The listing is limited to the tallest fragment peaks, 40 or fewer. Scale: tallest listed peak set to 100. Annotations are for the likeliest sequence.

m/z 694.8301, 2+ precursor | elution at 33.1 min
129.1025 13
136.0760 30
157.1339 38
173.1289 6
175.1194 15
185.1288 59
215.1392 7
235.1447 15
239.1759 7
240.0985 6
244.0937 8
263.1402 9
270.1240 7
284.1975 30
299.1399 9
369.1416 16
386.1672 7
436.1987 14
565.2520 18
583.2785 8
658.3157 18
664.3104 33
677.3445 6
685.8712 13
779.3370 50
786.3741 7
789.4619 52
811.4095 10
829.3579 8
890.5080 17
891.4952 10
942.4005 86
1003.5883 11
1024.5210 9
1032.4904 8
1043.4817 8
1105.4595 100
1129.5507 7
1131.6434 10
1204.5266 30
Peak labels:
ion	m/z
y8	1105.46
y7	942.40
b2	185.13
y6	779.34
a2	157.13
y5	664.31
b3	284.20
y9	1204.53
Imm-Y	136.08
internal-VY-CO	235.14
y1	175.12
y3	436.20
internal-VY	263.14
Candidate: ALVYYDVESC(pam)R
Probability correct: 0.75
Other candidates: none in contention

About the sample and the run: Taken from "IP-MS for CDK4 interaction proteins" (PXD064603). In terms of species, the sample is from Homo sapiens. Sample details: strain: HEK-293T; material: cells; genotype: Flag empty vector; treatment: anti-Flag immunoprecipitation; time: 48 h after transfection; extract: Flag M2-agarose pull-down, SDS-PAGE. Enzymatic digestion was performed using trypsin. Peptides were fragmented with HCD and the spectra were recorded on Orbitrap Fusion Lumos.